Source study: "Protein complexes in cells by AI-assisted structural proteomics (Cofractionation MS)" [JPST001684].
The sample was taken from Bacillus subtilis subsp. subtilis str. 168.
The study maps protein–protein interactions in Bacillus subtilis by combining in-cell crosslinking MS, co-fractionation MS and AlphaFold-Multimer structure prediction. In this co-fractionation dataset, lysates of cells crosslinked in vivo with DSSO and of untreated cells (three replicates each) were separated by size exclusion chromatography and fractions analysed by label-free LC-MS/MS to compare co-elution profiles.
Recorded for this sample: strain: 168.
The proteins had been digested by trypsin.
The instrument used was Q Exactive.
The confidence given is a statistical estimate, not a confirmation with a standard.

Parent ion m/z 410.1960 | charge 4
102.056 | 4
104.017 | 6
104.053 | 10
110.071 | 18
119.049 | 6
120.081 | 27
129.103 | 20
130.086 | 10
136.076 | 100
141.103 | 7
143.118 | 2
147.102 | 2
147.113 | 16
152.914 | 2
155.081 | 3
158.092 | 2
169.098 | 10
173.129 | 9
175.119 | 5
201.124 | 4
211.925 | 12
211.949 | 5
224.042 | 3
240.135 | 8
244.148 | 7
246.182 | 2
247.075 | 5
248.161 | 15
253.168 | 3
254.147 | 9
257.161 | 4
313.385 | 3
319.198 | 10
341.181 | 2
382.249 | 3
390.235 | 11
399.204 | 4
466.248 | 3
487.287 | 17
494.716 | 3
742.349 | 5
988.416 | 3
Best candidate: KHEAEFMDYPAATK, near certain
Modified residues: none
Monoisotopic mass: 1636.7555 Da
Matched intensity: 77%
Bonds covered: 7 of 13
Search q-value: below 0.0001
Protein match: 3'-5' exoribonuclease YhaM (yhaM, O07521)
Protein's organism: Bacillus subtilis
Observed mass: 1636.755 Da
Marked peaks:
102.056 | 4 "Imm-E"
104.017 | 6 "unknown"
104.053 | 10 "Imm-M"
110.071 | 18 "Imm-H"
119.049 | 6 "unknown"
120.081 | 27 "Imm-F"
129.103 | 20 "y1-H2O+"
130.086 | 10 "y1-NH3+"
136.076 | 100 "Imm-Y"
141.103 | 7 "int. PA-CO"
143.118 | 2 "unknown"
147.102 | 2 "unknown"
147.113 | 16 "y1+"
152.914 | 2 "unknown"
155.081 | 3 "unknown"
158.092 | 2 "unknown"
169.098 | 10 "int. PA"
173.129 | 9 "unknown"
175.119 | 5 "unknown"
201.124 | 4 "unknown"
211.925 | 12 "unknown"
211.949 | 5 "unknown"
224.042 | 3 "unknown"
240.135 | 8 "int. PAA"
244.148 | 7 "y5++"
246.182 | 2 "unknown"
247.075 | 5 "int. MD"
248.161 | 15 "y2+"
253.168 | 3 "unknown"
254.147 | 9 "unknown"
257.161 | 4 "unknown"
313.385 | 3 "unknown"
319.198 | 10 "y3+"
341.181 | 2 "int. PAAT"
382.249 | 3 "unknown"
390.235 | 11 "y4+"
399.204 | 4 "unknown"
466.248 | 3 "unknown"
487.287 | 17 "y5+"
494.716 | 3 "b8++"
742.349 | 5 "b6+"
988.416 | 3 "b8+"